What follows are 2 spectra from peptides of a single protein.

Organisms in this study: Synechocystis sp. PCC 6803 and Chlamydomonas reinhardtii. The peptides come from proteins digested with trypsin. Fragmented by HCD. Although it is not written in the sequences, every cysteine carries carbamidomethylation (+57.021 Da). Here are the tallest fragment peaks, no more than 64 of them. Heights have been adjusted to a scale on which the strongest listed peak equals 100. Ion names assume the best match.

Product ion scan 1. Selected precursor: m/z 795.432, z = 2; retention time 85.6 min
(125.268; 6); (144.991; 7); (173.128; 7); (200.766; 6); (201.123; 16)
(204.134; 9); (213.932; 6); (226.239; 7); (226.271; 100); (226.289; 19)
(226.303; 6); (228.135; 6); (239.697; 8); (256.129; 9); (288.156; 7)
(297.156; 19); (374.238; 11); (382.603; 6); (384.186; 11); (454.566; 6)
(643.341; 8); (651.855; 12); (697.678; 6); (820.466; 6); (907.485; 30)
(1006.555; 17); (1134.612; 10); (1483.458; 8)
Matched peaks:
m/z 204.134: y2+ +GK
m/z 374.238: y4+ +AV
m/z 907.485: y9+
m/z 1006.555: y10+ +V
m/z 1134.612: y11+ +Q
m/z 651.855: y13++ +PA
m/z 201.123: b2+ +SL
m/z 288.156: b3+ +S
m/z 643.341: y13-NH3++
m/z 173.128: a2+
m/z 228.135: int AVG
m/z 256.129: int SPA
m/z 297.156: int PAQ
m/z 384.186: int SPAQ
Candidates, best first:
#1 SLSPAQVSFAVEAVGK | 0.99

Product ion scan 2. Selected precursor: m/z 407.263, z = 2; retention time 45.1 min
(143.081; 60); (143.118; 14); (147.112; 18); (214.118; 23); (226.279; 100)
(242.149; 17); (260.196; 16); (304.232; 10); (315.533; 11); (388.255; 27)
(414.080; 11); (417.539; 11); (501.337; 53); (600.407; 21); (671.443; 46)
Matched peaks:
m/z 147.112: y1+ +K
m/z 260.196: y2+ +I
m/z 388.255: y4+ +GA
m/z 501.337: y5+ +L
m/z 600.407: y6+ +V
m/z 671.443: y7+ +A
m/z 143.081: b2+ +AA
m/z 214.118: b3+ +A
m/z 242.149: int AAV
Candidates, best first:
#1 AAAVLGAIK | 0.99

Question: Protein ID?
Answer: Uncharacterized protein (CHLRE_09g415550v5, A8J4Z4, Chlamydomonas reinhardtii).

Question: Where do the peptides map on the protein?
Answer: SLSPAQVSFAVEAVGK (131-146), AAAVLGAIK (469-477).

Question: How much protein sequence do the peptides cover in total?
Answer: The covered part amounts to 25 of 494 residues (5%).